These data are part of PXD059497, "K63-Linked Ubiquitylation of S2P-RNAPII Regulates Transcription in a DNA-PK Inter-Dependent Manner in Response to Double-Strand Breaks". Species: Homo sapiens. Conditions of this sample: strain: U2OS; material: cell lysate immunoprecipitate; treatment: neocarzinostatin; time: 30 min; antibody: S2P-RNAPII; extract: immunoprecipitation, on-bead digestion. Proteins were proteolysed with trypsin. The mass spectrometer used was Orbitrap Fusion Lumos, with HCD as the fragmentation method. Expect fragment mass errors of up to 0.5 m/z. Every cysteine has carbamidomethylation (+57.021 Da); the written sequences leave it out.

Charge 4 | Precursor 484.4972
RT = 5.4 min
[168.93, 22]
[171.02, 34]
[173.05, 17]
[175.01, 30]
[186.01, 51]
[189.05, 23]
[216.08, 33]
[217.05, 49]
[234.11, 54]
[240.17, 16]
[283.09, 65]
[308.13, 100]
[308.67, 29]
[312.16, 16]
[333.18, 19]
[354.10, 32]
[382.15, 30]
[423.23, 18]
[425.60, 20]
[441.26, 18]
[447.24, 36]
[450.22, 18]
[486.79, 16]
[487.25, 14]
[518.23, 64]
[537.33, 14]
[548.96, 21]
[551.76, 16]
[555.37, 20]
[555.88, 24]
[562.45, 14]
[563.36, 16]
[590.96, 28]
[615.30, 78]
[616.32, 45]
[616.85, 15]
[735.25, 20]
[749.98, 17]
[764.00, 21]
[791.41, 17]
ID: TDSKTEEKTAASAPANVSK, near certain, 99%
PTMs: none | Calculated monoisotopic mass: 1933.9593 Da | Error: +0.2 ppm | Bond coverage: 8 of 18 | Source protein: RalBP1-associated Eps domain-containing protein 1 (REPS1, Q96D71) | Residues: 673-691 | Precursor neutral mass: 1933.960 Da
Fragment ions:
[168.93, 22] none
[171.02, 34] none
[173.05, 17] none
[175.01, 30] none
[186.01, 51] none
[189.05, 23] a2
[216.08, 33] none
[217.05, 49] b2
[234.11, 54] y2
[240.17, 16] none
[283.09, 65] none
[308.13, 100] y6²⁺
[308.67, 29] none
[312.16, 16] none
[333.18, 19] y3
[354.10, 32] none
[382.15, 30] none
[423.23, 18] y9²⁺
[425.60, 20] none
[441.26, 18] none
[447.24, 36] y4
[450.22, 18] none
[486.79, 16] none
[487.25, 14] none
[518.23, 64] y5
[537.33, 14] b10-H2O²⁺
[548.96, 21] none
[551.76, 16] none
[555.37, 20] none
[555.88, 24] none
[562.45, 14] none
[563.36, 16] none
[590.96, 28] none
[615.30, 78] y6
[616.32, 45] none
[616.85, 15] none
[735.25, 20] none
[749.98, 17] none
[764.00, 21] none
[791.41, 17] b7